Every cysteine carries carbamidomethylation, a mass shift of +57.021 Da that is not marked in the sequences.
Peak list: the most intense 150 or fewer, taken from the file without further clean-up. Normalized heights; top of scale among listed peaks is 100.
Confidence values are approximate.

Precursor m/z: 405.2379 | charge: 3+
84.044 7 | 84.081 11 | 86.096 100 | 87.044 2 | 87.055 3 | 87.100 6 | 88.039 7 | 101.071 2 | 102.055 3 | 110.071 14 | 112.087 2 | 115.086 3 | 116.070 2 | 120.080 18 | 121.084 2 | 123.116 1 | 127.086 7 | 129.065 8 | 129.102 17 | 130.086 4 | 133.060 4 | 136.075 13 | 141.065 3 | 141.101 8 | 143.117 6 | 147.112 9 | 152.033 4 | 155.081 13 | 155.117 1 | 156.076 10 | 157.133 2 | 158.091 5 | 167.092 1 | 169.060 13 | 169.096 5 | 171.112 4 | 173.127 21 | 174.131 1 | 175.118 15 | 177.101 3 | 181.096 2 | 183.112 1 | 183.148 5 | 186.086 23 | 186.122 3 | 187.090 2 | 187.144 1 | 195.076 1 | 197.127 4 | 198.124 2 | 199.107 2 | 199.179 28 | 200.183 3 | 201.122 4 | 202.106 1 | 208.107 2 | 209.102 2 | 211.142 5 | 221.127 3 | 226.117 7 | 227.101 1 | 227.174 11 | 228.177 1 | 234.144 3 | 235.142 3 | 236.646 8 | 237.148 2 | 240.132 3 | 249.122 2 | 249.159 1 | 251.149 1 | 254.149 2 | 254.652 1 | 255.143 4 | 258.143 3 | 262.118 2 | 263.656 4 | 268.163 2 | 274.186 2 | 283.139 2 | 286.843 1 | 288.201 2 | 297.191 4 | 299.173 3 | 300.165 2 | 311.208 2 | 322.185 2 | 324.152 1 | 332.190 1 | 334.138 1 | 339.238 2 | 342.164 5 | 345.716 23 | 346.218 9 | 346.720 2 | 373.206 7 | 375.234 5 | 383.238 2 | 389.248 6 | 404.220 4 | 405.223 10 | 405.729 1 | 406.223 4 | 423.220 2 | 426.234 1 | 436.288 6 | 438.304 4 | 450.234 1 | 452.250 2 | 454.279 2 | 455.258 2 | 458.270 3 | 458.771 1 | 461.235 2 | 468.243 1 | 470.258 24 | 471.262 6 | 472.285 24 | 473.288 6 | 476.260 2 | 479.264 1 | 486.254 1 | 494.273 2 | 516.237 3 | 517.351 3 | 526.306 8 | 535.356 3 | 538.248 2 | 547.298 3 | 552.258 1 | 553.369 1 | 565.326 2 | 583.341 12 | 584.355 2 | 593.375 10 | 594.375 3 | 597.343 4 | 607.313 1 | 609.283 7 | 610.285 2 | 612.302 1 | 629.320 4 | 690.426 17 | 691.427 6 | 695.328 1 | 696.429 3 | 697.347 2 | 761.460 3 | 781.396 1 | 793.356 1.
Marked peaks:
ion	m/z
immonium Q-NH3	84.04
immonium K-NH3	84.08
immonium L/I	86.10
immonium L/I M+1	87.10
immonium Q	101.07
immonium H	110.07
y1	156.08
a2	158.09
b2-NH3	169.06
b2	186.09
b2 M+1	187.09
internal GPA	226.12
y2	255.14
internal IGP	268.16
y5²⁺	297.19
b3	299.17
internal PLK	339.24
y6²⁺	345.72
y6²⁺ M+1	346.22
y6²⁺ M+2	346.72
y3	383.24
internal PPLK	436.29
internal PLKV	438.30
y9²⁺	458.27
y9²⁺ M+1	458.77
internal PPLKV	535.36
y5	593.38
y5 M+1	594.38
y6	690.43
y6 M+1	691.43
y7	761.46
Suggested sequence: GQIGPAPPLKVH
Conf.: confident
PTMs: none
Elemental formula: C56H92N16O14
Mass error: -5.0 ppm
Taxon: Homo sapiens
Neutral mass: 1212.692 Da
Residues the ladder does not order: G1-Q2, G4-P5, P8-L9

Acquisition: Proteins were cut into peptides with trypsin. Acquired on Q Exactive with HCD.